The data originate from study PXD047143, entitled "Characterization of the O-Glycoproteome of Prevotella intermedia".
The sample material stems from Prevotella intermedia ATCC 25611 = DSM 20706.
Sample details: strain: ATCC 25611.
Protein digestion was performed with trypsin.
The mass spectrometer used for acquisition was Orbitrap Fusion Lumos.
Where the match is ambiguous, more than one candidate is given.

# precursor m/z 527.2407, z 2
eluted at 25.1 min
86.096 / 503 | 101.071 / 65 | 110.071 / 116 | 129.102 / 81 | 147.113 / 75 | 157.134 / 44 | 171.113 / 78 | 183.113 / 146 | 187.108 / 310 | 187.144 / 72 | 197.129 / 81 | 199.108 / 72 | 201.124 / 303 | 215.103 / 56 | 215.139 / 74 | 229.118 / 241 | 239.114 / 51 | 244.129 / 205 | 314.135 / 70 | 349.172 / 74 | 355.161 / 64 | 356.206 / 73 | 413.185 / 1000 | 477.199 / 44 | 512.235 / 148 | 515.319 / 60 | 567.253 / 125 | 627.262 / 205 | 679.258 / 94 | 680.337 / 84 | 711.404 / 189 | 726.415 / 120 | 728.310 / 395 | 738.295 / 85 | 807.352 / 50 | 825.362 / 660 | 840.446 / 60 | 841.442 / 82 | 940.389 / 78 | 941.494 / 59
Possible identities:
* LDPTDYSDK (99%)
Chemical formula: C45H68N10O19
Monoisotopic mass: 1052.4662 Da
Precursor error: +0.6 ppm
Matched intensity: 68%
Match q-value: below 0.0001
Protein: Fimbrillin family protein (CLI71_02065, A0A2A6EHP1)
Species: Prevotella intermedia
Order taken from the database: S7-D8
Annotation:
mz,ion
413.185,y7++
825.362,y7+
86.096,L/I immonium
728.310,y6+
201.124,a2+
229.118,b2+
627.262,y5+
244.129,y2-H2O+
512.235,y4+
679.258,internal-PTDYSD
129.102,y1-H2O+
940.389,y8+
171.113,internal-PT-CO
147.113,y1+
349.172,y3+
199.108,internal-PT
314.135,y5++
807.352,y7-H2O+
477.199,internal-PTDY